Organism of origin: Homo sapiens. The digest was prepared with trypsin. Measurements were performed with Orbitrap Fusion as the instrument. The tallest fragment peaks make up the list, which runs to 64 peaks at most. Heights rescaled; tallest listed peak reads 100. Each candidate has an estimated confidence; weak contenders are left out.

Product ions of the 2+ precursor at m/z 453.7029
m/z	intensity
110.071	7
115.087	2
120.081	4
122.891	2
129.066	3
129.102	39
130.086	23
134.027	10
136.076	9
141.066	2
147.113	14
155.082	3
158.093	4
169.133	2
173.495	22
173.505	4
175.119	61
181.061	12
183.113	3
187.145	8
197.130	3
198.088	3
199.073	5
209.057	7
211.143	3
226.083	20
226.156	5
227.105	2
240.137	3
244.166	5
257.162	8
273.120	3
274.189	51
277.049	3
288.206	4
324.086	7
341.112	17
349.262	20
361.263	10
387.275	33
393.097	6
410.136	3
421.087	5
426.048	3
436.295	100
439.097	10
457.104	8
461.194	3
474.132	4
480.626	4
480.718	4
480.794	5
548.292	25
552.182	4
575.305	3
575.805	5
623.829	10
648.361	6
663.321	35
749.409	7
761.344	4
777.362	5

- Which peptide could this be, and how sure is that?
  ENDC[Carboxymethyl]IVR 99%

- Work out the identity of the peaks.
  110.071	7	?
115.087	2	?
120.081	4	?
122.891	2	?
129.066	3	?
129.102	39	?
130.086	23	?
134.027	10	?
136.076	9	?
141.066	2	?
147.113	14	?
155.082	3	?
158.093	4	y1-NH3
169.133	2	?
173.495	22	?
173.505	4	?
175.119	61	y1
181.061	12	?
183.113	3	?
187.145	8	?
197.130	3	?
198.088	3	?
199.073	5	?
209.057	7	?
211.143	3	?
226.083	20	b2-H2O
226.156	5	?
227.105	2	?
240.137	3	?
244.166	5	?
257.162	8	y2-NH3
273.120	3	?
274.189	51	y2
277.049	3	?
288.206	4	?
324.086	7	?
341.112	17	b3-H2O
349.262	20	?
361.263	10	?
387.275	33	y3
393.097	6	?
410.136	3	?
421.087	5	?
426.048	3	?
436.295	100	?
439.097	10	?
457.104	8	?
461.194	3	?
474.132	4	?
480.626	4	?
480.718	4	?
480.794	5	?
548.292	25	y4
552.182	4	?
575.305	3	?
575.805	5	?
623.829	10	?
648.361	6	?
663.321	35	y5
749.409	7	?
761.344	4	?
777.362	5	y6

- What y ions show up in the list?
  y1, y2, y3, y4, y5 and y6.

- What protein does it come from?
  Partitioning defective 3 homolog (PARD3, Q8TEW0), residues 320 to 326.